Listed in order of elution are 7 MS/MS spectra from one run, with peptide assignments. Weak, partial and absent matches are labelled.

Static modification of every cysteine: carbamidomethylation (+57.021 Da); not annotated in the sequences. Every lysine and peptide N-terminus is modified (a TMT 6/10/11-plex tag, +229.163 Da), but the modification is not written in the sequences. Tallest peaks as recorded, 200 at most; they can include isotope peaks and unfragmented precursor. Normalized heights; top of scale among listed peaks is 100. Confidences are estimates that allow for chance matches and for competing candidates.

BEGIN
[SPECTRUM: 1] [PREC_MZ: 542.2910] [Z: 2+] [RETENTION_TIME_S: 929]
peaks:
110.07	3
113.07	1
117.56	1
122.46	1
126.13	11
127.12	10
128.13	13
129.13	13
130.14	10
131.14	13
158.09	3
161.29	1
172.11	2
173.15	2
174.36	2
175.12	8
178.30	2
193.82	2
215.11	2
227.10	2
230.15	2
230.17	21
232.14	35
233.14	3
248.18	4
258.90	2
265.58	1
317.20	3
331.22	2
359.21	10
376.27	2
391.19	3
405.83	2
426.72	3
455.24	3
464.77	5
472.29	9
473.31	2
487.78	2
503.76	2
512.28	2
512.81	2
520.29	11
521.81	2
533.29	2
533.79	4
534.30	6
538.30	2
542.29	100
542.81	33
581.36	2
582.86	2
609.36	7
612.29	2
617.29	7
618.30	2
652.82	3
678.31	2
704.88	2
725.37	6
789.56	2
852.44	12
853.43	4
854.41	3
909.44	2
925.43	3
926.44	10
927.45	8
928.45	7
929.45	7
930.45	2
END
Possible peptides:
- ELHQDGR	likely
Peak assignments: 110.07 H immonium, 126.13 reporter, 127.12 reporter, 128.13 reporter, 129.13 reporter, 130.14 reporter, 131.14 reporter, 158.09 y1-NH3, 175.12 y1, 215.11 y2-NH3, 230.17 whole tag, 232.14 y2, 233.14 y2 M+1, 331.22 a1, 359.21 b1, 426.72 b5(2+), 455.24 b6(2+), 472.29 b2, 533.29 precursor-H2O(2+), 542.29 precursor(2+), 581.36 a3, 609.36 b3, 612.29 y5, 725.37 y6, 852.44 b5, 853.43 b5 M+1

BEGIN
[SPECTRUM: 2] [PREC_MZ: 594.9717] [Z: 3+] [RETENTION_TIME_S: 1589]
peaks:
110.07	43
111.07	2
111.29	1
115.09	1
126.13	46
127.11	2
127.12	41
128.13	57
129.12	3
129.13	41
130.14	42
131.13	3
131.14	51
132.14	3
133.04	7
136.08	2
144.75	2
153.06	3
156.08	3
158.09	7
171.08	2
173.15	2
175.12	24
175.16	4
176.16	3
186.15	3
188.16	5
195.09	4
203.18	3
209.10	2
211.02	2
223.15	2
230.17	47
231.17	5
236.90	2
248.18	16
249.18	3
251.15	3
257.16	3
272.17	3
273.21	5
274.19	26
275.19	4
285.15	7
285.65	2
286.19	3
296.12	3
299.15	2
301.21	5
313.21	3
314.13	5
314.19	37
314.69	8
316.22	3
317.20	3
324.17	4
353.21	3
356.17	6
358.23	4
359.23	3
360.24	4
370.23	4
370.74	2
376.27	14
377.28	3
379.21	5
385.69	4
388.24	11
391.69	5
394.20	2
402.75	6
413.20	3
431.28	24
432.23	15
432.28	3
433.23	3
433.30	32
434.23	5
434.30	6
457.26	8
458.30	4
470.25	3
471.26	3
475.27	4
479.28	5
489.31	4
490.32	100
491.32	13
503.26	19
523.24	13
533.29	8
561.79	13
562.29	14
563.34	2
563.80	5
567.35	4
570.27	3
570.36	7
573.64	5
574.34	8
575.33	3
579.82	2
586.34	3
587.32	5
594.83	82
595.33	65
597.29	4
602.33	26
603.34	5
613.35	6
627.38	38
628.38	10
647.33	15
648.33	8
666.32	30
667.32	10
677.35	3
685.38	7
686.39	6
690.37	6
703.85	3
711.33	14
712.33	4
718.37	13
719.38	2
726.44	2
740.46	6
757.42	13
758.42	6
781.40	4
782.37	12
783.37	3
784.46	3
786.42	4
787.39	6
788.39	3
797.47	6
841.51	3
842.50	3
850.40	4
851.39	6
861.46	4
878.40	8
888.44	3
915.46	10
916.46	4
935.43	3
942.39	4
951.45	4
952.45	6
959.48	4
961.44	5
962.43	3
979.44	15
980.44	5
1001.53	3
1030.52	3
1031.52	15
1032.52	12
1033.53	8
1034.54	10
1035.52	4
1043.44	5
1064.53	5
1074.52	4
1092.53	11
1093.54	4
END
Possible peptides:
- M(ox)GYNACTLHGGK	near certain
Formula: C70[13C]8H125N19[15N]2O22S2; Precursor mass error: -1.4 ppm; Backbone bonds with an ion: 11 of 11
Peak assignments: 110.07 H immonium, 111.07 H immonium M+1, 126.13 reporter, 127.12 reporter, 128.13 reporter, 129.13 reporter, 130.14 reporter, 131.14 reporter, 132.14 reporter M+1, 133.04 C(cam) immonium, 136.08 Y immonium, 230.17 whole tag, 231.17 whole tag M+1, 314.19 y4(2+), 314.69 y4(2+) M+1, 370.23 b2-CH4SO, 370.74 y5(2+), 376.27 y1, 377.28 y1 M+1, 433.30 y2, 434.23 b2, 434.30 y2 M+1, 490.32 y3, 491.32 y3 M+1, 533.29 b3-CH4SO, 597.29 b3, 627.38 y4, 628.38 y4 M+1, 647.33 b4-CH4SO, 703.85 y11(2+), 711.33 b4, 712.33 b4 M+1, 718.37 b5-CH4SO, 719.38 b5-CH4SO M+1, 740.46 y5, 782.37 b5, 783.37 b5 M+1, 841.51 y6, 878.40 b6-CH4SO, 979.44 b7-CH4SO, 980.44 b7-CH4SO M+1, 1001.53 y7, 1043.44 b7, 1092.53 b8-CH4SO, 1093.54 b8-CH4SO M+1

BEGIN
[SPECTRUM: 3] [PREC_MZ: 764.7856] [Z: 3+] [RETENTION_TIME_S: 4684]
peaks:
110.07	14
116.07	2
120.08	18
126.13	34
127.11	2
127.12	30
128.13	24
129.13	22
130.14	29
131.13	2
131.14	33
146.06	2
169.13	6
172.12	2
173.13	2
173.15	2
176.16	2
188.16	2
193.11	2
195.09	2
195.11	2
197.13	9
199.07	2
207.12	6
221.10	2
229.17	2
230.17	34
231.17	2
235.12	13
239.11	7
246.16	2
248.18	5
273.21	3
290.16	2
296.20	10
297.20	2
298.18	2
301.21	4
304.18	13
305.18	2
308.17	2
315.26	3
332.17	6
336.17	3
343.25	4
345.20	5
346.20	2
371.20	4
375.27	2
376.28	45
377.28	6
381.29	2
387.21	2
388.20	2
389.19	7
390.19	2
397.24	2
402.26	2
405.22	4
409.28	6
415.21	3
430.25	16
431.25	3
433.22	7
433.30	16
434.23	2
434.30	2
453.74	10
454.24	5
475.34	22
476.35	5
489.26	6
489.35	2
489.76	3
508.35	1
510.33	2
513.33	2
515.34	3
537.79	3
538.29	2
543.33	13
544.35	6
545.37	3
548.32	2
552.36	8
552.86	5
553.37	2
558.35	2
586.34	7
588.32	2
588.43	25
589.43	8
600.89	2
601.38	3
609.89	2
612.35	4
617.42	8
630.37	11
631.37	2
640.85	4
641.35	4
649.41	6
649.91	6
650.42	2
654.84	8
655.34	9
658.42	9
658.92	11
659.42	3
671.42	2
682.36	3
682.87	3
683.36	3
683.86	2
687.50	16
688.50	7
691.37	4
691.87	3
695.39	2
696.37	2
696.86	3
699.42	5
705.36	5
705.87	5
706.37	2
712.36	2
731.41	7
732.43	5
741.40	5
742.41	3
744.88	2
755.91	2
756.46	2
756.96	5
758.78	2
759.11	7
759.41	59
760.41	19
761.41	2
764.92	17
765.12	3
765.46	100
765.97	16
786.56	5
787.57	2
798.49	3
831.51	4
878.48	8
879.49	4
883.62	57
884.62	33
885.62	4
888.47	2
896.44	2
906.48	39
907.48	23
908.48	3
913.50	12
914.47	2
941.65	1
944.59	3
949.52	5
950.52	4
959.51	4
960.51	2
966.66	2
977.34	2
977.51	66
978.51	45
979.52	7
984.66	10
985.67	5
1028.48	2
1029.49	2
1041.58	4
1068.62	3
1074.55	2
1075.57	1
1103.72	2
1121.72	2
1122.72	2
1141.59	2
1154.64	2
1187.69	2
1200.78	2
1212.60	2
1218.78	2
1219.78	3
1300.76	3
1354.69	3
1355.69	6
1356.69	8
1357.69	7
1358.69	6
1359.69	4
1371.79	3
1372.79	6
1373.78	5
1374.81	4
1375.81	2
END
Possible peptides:
- AEISEFAPPHTPVVLVK	near certain
Formula: C102[13C]8H176N22[15N]2O28; Precursor mass error: +2.4 ppm; Backbone bonds with an ion: 16 of 16
Peak assignments: 110.07 H immonium, 120.08 F immonium, 126.13 reporter, 127.12 reporter, 128.13 reporter, 129.13 reporter, 130.14 reporter, 131.14 reporter, 169.13 int. PV-CO, 197.13 int. PV, 207.12 int. PH-CO, 221.10 int. HT-H2O, 230.17 whole tag, 231.17 whole tag M+1, 235.12 int. PH, 239.11 int. HT, 273.21 a1, 296.20 int. PVV, 297.20 int. PVV M+1, 298.18 int. TPV, 301.21 b1, 332.17 int. PPH, 336.17 int. PHT, 376.28 y1, 377.28 y1 M+1, 397.24 int. TPVV, 402.26 a2, 409.28 int. PVVL, 430.25 b2, 431.25 b2 M+1, 433.22 int. PPHT, 434.23 int. PPHT M+1, 475.34 y2, 476.35 y2 M+1, 508.35 int. PVVLV, 515.34 a3, 543.33 b3, 552.36 y8-H2O(2+), 552.86 y8-H2O(2+) M+1, 553.37 y8-H2O(2+) M+2, 588.43 y3, 589.43 y3 M+1, 600.89 y9-H2O(2+), 601.38 y9-NH3(2+), 609.89 y9(2+), 612.35 b4-H2O, 630.37 b4, 631.37 b4 M+1, 649.41 y10-H2O(2+), 649.91 y10-H2O(2+) M+1, 650.42 y10-H2O(2+) M+2, 654.84 b10(2+), 655.34 b10(2+) M+1, 658.42 y10(2+), 658.92 y10(2+) M+1, 659.42 y10(2+) M+2, 687.50 y4, 688.50 y4 M+1, 705.36 b11(2+), 705.87 b11(2+) M+1, 706.37 b11(2+) M+2, 731.41 a5, 741.40 b5-H2O, 742.41 b5-H2O M+1, 744.88 b12-H2O(2+), 758.78 precursor-H2O(3+), 759.11 precursor-NH3(3+), 759.41 b5, 760.41 b5 M+1, 786.56 y5, 787.57 y5 M+1, 878.48 a6, 879.49 a6 M+1, 883.62 y6, 884.62 y6 M+1, 885.62 y6 M+2, 888.47 b6-H2O, 906.48 b6, 907.48 b6 M+1, 908.48 b6 M+2, 949.52 a7, 950.52 a7 M+1, 959.51 b7-H2O, 960.51 b7-H2O M+1, 966.66 y7-H2O, 977.51 b7, 978.51 b7 M+1, 979.52 b7 M+2, 984.66 y7, 985.67 y7 M+1, 1103.72 y8-H2O, 1121.72 y8, 1122.72 y8 M+1, 1218.78 y9, 1219.78 y9 M+1

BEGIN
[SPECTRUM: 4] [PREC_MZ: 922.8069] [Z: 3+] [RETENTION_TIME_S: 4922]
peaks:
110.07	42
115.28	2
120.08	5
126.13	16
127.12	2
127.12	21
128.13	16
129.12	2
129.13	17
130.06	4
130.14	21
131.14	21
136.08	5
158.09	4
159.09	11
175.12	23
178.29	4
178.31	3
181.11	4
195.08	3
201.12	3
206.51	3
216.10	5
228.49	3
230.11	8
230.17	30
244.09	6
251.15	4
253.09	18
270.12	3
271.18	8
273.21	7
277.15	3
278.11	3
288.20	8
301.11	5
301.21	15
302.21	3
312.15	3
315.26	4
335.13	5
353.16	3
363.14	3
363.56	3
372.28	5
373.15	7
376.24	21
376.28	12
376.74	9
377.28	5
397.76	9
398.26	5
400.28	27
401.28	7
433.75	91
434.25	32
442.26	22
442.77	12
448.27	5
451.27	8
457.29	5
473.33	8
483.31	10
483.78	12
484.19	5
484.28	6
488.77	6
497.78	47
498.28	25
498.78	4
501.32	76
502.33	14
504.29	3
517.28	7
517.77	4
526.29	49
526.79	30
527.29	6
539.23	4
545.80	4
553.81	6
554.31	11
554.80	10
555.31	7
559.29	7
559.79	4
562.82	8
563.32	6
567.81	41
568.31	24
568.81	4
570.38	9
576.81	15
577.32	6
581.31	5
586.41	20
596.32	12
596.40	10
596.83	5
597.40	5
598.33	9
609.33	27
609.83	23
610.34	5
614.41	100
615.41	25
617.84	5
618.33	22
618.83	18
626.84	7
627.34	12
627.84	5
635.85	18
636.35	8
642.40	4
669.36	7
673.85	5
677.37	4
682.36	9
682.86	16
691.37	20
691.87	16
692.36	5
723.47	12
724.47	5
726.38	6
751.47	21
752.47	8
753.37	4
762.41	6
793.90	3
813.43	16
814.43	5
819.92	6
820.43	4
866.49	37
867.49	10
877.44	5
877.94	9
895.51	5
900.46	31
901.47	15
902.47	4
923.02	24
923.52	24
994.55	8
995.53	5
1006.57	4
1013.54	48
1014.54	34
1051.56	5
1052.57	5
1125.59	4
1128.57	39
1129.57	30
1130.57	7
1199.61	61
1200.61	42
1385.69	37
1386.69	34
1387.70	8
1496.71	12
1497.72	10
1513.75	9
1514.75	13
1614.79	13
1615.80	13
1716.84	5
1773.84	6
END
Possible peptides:
- AVTLHDQGTTQWADLSSQFYLR	near certain
Formula: C121[13C]4H189N32[15N]O38; Precursor mass error: +0.5 ppm; Backbone bonds with an ion: 20 of 21
Peak assignments: 110.07 H immonium, 120.08 F immonium, 126.13 reporter, 127.12 reporter, 128.13 reporter, 129.13 reporter, 130.14 reporter, 131.14 reporter, 136.08 Y immonium, 158.09 y1-NH3, 159.09 W immonium, 175.12 y1, 201.12 int. VT, 216.10 int. SQ, 230.11 int. TQ, 230.17 whole tag, 244.09 int. DQ, 251.15 int. LH, 253.09 int. HD, 271.18 y2-NH3, 273.21 a1, 277.15 int. YL, 288.20 y2, 301.11 int. DQG, 301.21 b1, 302.21 b1 M+1, 372.28 a2, 373.15 int. WAD, 376.24 b5(2+), 376.74 b5(2+) M+1, 400.28 b2, 401.28 b2 M+1, 433.75 b6(2+), 434.25 b6(2+) M+1, 451.27 y3, 473.33 a3, 483.31 b3-H2O, 488.77 b7-H2O(2+), 497.78 b7(2+), 498.28 b7(2+) M+1, 498.78 b7(2+) M+2, 501.32 b3, 502.33 b3 M+1, 517.28 b8-H2O(2+), 517.77 b8-NH3(2+), 526.29 b8(2+), 526.79 b8(2+) M+1, 527.29 b8(2+) M+2, 567.81 b9-H2O(2+), 568.31 b9-H2O(2+) M+1, 568.81 b9-H2O(2+) M+2, 576.81 b9(2+), 577.32 b9(2+) M+1, 581.31 y4-NH3, 586.41 a4, 596.40 b4-H2O, 597.40 b4-H2O M+1, 598.33 y4, 614.41 b4, 615.41 b4 M+1, 618.33 b10-H2O(2+), 618.83 b10-H2O(2+) M+1, 627.34 b10(2+), 682.36 b11-H2O(2+), 682.86 b11-NH3(2+), 691.37 b11(2+), 691.87 b11(2+) M+1, 723.47 a5, 724.47 a5 M+1, 751.47 b5, 752.47 b5 M+1, 813.43 y6, 814.43 y6 M+1, 819.92 b13(2+), 820.43 b13(2+) M+1, 866.49 b6, 867.49 b6 M+1, 877.44 b14(2+), 877.94 y15-H2O(2+), 900.46 y7, 901.47 y7 M+1, 902.47 y7 M+2, 994.55 b7, 995.53 y8-H2O, 1013.54 y8, 1014.54 y8 M+1, 1051.56 b8, 1052.57 b8 M+1, 1128.57 y9, 1129.57 y9 M+1, 1130.57 y9 M+2, 1199.61 y10, 1200.61 y10 M+1, 1385.69 y11, 1386.69 y11 M+1, 1387.70 y11 M+2, 1496.71 y12-NH3, 1497.72 y12-NH3 M+1, 1513.75 y12, 1514.75 y12 M+1, 1614.79 y13, 1615.80 y13 M+1

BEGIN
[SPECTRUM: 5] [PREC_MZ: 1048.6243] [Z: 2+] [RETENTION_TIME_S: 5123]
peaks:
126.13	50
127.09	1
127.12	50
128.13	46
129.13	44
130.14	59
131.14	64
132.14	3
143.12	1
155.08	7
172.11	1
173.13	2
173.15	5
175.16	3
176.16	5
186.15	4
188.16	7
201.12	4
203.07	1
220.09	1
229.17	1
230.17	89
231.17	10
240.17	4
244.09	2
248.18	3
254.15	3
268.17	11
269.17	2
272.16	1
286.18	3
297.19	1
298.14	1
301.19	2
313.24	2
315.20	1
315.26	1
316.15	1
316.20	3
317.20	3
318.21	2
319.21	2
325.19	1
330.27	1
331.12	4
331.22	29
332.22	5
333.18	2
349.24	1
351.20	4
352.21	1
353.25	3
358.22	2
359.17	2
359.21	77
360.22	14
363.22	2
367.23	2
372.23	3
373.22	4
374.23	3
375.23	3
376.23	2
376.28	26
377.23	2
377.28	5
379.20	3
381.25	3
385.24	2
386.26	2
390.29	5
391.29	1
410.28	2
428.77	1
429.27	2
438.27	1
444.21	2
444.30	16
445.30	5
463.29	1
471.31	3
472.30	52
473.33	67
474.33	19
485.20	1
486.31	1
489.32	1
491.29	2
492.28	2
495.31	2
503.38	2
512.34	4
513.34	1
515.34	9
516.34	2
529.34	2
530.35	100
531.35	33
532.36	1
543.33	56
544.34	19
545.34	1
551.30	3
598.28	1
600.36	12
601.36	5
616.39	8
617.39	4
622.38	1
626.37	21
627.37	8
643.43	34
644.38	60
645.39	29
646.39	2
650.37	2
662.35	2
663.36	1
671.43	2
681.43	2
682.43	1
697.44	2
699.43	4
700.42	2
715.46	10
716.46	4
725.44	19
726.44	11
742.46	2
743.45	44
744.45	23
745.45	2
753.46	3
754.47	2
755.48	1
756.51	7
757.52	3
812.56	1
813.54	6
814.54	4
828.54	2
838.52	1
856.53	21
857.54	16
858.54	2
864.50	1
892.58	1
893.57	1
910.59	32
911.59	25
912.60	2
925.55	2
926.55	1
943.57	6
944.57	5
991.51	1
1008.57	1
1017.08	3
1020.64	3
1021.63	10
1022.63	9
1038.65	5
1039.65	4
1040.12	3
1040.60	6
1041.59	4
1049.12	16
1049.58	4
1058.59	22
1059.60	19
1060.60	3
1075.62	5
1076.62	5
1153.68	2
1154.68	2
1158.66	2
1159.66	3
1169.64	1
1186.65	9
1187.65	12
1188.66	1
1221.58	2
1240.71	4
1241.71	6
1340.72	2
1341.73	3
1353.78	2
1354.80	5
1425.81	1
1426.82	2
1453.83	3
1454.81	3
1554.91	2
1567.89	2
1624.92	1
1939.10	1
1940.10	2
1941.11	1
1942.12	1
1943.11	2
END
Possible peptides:
- ELATVLSDQPGLLGPK	near certain
Formula: C89[13C]8H164N20[15N]2O28; Precursor mass error: +2.2 ppm; Backbone bonds with an ion: 15 of 15
Peak assignments: 126.13 reporter, 127.09 int. PG-CO, 127.12 reporter, 128.13 reporter, 129.13 reporter, 130.14 reporter, 131.14 reporter, 132.14 reporter M+1, 155.08 int. PG, 173.13 int. TV-CO, 201.12 int. TV, 203.07 int. SD, 230.17 whole tag, 231.17 whole tag M+1, 244.09 int. DQ, 254.15 int. ATV-H2O, 268.17 int. PGL, 269.17 int. PGL M+1, 272.16 int. ATV, 286.18 int. LAT, 298.14 int. LSD-H2O, 316.15 int. LSD, 331.12 int. SDQ, 331.22 a1, 332.22 a1 M+1, 359.21 b1, 360.22 b1 M+1, 376.28 y1, 377.28 y1 M+1, 381.25 int. PGLL, 385.24 int. LATV, 438.27 int. PGLLG, 444.21 int. LSDQ, 444.30 a2, 445.30 a2 M+1, 472.30 b2, 473.33 y2, 474.33 y2 M+1, 512.34 y3-H2O, 513.34 y3-H2O M+1, 515.34 a3, 516.34 a3 M+1, 530.35 y3, 531.35 y3 M+1, 532.36 y3 M+2, 543.33 b3, 544.34 b3 M+1, 545.34 b3 M+2, 616.39 a4, 617.39 a4 M+1, 626.37 b4-H2O, 627.37 b4-H2O M+1, 643.43 y4, 644.38 b4, 645.39 b4 M+1, 646.39 b4 M+2, 715.46 a5, 716.46 a5 M+1, 725.44 b5-H2O, 726.44 b5-H2O M+1, 743.45 b5, 744.45 b5 M+1, 745.45 b5 M+2, 813.54 y6, 814.54 y6 M+1, 828.54 a6, 838.52 b6-H2O, 856.53 b6, 857.54 b6 M+1, 858.54 b6 M+2, 910.59 y7, 911.59 y7 M+1, 912.60 y7 M+2, 925.55 b7-H2O, 926.55 b7-H2O M+1, 943.57 b7, 944.57 b7 M+1, 1021.63 y8-NH3, 1022.63 y8-NH3 M+1, 1038.65 y8, 1039.65 y8 M+1, 1058.59 b8, 1059.60 b8 M+1, 1060.60 b8 M+2, 1153.68 y9, 1154.68 y9 M+1, 1158.66 a9, 1159.66 a9 M+1, 1186.65 b9, 1187.65 b9 M+1, 1188.66 b9 M+2, 1240.71 y10, 1241.71 y10 M+1, 1340.72 b11, 1341.73 b11 M+1, 1353.78 y11

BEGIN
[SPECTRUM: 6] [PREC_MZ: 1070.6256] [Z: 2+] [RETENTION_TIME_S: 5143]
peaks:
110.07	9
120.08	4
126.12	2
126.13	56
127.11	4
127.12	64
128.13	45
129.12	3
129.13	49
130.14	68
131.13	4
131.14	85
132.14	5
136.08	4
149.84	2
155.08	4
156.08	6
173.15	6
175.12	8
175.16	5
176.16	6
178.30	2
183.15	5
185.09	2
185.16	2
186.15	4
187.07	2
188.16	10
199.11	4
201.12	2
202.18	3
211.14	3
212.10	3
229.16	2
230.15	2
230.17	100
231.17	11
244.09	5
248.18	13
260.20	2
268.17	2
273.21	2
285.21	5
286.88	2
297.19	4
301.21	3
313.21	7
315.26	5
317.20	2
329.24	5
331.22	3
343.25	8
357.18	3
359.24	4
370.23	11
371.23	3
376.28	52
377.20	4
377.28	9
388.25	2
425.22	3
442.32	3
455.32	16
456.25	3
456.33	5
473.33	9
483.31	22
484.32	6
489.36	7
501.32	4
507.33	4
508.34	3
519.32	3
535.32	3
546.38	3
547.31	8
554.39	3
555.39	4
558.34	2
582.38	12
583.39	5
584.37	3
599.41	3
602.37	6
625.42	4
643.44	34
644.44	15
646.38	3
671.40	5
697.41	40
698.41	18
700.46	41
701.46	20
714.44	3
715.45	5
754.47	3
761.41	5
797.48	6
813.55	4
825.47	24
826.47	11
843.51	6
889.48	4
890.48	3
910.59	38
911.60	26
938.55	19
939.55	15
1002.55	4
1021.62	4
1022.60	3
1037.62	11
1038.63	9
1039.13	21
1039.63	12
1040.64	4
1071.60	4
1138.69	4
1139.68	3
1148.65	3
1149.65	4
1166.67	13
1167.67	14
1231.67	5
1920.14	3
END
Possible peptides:
- M(ox)GLVDQLVEPLGPGIK	likely
- M(ox)GLVDQLVEPLGPGLK	long shot
The sequence fits with Ile and with Leu.
Peak assignments for the leading candidate: 126.12 reporter, 126.13 reporter, 127.12 reporter, 128.13 reporter, 129.13 reporter, 130.14 reporter, 131.14 reporter, 132.14 reporter M+1, 212.10 int. GPG, 230.17 whole tag, 231.17 whole tag M+1, 268.17 int. PLG, 357.18 int. DQL, 359.24 y1-NH3, 370.23 b2-CH4SO, 371.23 b2-CH4SO M+1, 376.28 y1, 377.20 b1, 377.28 y1 M+1, 483.31 b3-CH4SO, 484.32 b3-CH4SO M+1, 489.36 y2, 519.32 a3, 535.32 int. PLGPGI, 546.38 y3, 547.31 b3, 582.38 b4-CH4SO, 583.39 b4-CH4SO M+1, 625.42 y4-H2O, 643.44 y4, 644.44 y4 M+1, 646.38 b4, 697.41 b5-CH4SO, 698.41 b5-CH4SO M+1, 700.46 y5, 701.46 y5 M+1, 761.41 b5, 797.48 y13(2+), 813.55 y6, 825.47 b6-CH4SO, 826.47 b6-CH4SO M+1, 889.48 b6, 890.48 b6 M+1, 910.59 y7, 911.60 y7 M+1, 938.55 b7-CH4SO, 939.55 b7-CH4SO M+1, 1002.55 b7, 1021.62 y8-H2O, 1022.60 y8-NH3, 1037.62 b8-CH4SO, 1038.63 precursor-CH4SO(2+), 1039.13 precursor-CH4SO(2+) M+1, 1039.63 precursor-CH4SO(2+) M+2, 1138.69 y9, 1166.67 b9-CH4SO, 1167.67 b9-CH4SO M+1

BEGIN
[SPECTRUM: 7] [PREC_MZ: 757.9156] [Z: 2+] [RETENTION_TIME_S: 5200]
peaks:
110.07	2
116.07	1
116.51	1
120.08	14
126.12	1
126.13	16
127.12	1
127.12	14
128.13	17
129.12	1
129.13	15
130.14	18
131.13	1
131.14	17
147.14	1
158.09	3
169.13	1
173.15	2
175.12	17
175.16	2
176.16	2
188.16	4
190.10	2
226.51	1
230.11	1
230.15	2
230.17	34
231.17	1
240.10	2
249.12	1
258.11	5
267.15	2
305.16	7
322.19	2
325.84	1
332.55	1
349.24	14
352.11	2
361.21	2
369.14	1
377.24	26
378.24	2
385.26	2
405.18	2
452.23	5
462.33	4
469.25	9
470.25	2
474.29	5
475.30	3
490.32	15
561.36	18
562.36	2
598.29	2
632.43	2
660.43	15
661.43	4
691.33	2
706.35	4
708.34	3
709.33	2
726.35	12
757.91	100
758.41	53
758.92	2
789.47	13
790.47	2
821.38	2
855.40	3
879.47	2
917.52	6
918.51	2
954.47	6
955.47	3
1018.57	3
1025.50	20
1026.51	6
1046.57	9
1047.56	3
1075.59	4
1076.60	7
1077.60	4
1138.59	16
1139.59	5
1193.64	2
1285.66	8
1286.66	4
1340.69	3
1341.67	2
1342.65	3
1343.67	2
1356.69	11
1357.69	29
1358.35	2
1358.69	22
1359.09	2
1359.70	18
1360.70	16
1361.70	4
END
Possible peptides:
- FIAVEQEFFR	near certain
Formula: C70[13C]4H108N15[15N]O18; Precursor mass error: +2.3 ppm; Backbone bonds with an ion: 9 of 9
Peak assignments: 120.08 F immonium, 126.12 reporter, 126.13 reporter, 127.12 reporter, 128.13 reporter, 129.13 reporter, 130.14 reporter, 131.14 reporter, 158.09 y1-NH3, 175.12 y1, 230.11 int. EQ-CO, 230.17 whole tag, 231.17 whole tag M+1, 240.10 int. EQ-H2O, 258.11 int. EQ, 305.16 y2-NH3, 322.19 y2, 349.24 a1, 377.24 b1, 378.24 b1 M+1, 405.18 int. QEF, 452.23 y3-NH3, 462.33 a2, 469.25 y3, 490.32 b2, 561.36 b3, 562.36 b3 M+1, 598.29 y4, 632.43 a4, 660.43 b4, 661.43 b4 M+1, 708.34 y5-H2O, 709.33 y5-NH3, 726.35 y5, 757.91 precursor(2+), 758.41 precursor(2+) M+1, 758.92 precursor(2+) M+2, 789.47 b5, 790.47 b5 M+1, 855.40 y6, 917.52 b6, 954.47 y7, 955.47 y7 M+1, 1018.57 a7, 1025.50 y8, 1026.51 y8 M+1, 1046.57 b7, 1047.56 b7 M+1, 1138.59 y9, 1139.59 y9 M+1, 1193.64 b8

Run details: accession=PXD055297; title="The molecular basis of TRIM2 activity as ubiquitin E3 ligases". Organisms in this study: Homo sapiens and Mus musculus. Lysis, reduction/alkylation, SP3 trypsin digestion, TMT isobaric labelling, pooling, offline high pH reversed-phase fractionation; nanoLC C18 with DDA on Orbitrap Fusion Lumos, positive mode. Enzyme used for proteolysis: trypsin. Fragmentation type: HCD.